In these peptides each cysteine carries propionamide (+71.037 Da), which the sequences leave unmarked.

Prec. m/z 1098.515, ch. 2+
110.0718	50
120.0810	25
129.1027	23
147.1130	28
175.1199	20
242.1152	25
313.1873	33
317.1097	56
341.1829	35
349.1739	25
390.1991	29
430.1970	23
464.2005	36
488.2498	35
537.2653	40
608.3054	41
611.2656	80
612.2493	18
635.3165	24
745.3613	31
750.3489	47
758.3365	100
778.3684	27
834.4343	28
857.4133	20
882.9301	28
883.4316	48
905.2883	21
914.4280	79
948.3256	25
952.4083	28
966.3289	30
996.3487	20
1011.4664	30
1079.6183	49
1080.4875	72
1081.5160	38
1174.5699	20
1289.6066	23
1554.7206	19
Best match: SDNLPLHENGM(+15.99)QVHAFAGDK
Estimated confidence: good, 90%
Mods: oxidation on M11
Chemical formula: C93H142N28O32S
Calculated mass: 2195.0066 Da
Matched intensity: 24%
Cleavages seen: 7 of 19
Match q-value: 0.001
Observed mass: 2195.015 Da
Stretches of unproven order: S1-N3, P5-V13, A17-D19
Assignments:
* 110.0718 = immonium H
* 120.0810 = immonium F
* 129.1027 = y(1)-H2O
* 147.1130 = y(1)
* 317.1097 = b(3)
* 390.1991 = y(4)
* 430.1970 = b(4)
* 537.2653 = y(5)
* 608.3054 = y(6)
* 745.3613 = y(7)

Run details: Digestion was done with trypsin. Instrument = Q Exactive.